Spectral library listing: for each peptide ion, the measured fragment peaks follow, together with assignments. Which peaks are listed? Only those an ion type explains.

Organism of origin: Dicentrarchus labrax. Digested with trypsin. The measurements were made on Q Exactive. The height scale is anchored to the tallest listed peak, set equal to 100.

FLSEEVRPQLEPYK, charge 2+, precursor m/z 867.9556
120.081	60	immonium F
129.102	34	y(1)-H2O
130.086	16	y(1)-NH3
136.076	15	immonium Y
147.113	51	y(1)
227.104	8	int(EP)
233.129	39	int(PY-CO)
233.165	57	a(2)
261.124	17	int(PY)
261.160	20	b(2)
292.167	7	y(2)-H2O
310.176	23	y(2)
407.229	100	y(3)
477.236	11	b(4)
518.262	19	y(4)-H2O
536.271	11	y(4)
737.881	10	y(12)++
861.446	17	b(7)
874.471	11	y(7)
1030.567	14	y(8)
1171.643	12	a(10)
1199.633	13	b(10)
1300.689	23	a(11)
1328.683	88	b(11)
1474.765	33	y(12)
1588.793	15	b(13)
ID confidence: 0.99

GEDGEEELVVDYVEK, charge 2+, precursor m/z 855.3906
129.102	20	y(1)-H2O
130.086	14	y(1)-NH3
136.076	21	immonium Y
147.113	23	y(1)
159.076	54	a(2)
169.061	11	b(2)-H2O
173.056	18	int(DG)
185.164	8	int(LV-CO)
187.071	100	b(2)
201.123	8	int(VE-CO)
213.160	8	int(LV)
227.066	8	int(ED-H2O)
229.118	6	int(VE)
241.082	14	int(EE-H2O)
243.134	8	int(EL)
245.077	8	int(ED)
258.145	30	y(2)-H2O
259.092	27	int(EE)
276.155	40	y(2)
279.097	13	int(DY)
284.088	30	b(3)-H2O
298.103	13	int(GEE-H2O)
302.098	54	b(3)
314.170	12	int(VVD)
316.114	15	int(GEE)
341.109	7	b(4)-H2O
342.202	9	int(ELV)
354.166	11	int(EEL-H2O)
359.119	9	b(4)
372.176	13	int(EEL)
375.224	34	y(3)
378.165	27	int(VDY)
431.141	16	int(EDGE)
445.156	8	int(GEEE)
460.168	6	a(5)
470.152	17	b(5)-H2O
477.234	20	int(VVDY)
488.162	14	b(5)
507.210	9	int(DYVE)
538.287	63	y(4)
599.194	12	b(6)-H2O
617.203	7	b(6)
653.313	64	y(5)
728.235	9	b(7)-H2O
752.383	87	y(6)
841.324	9	b(8)-H2O
851.450	88	y(7)
964.534	68	y(8)
1075.567	7	y(9)-H2O
1093.577	44	y(9)
1204.609	8	y(10)-H2O
1222.620	48	y(10)
1408.686	10	y(12)
ID confidence: 0.99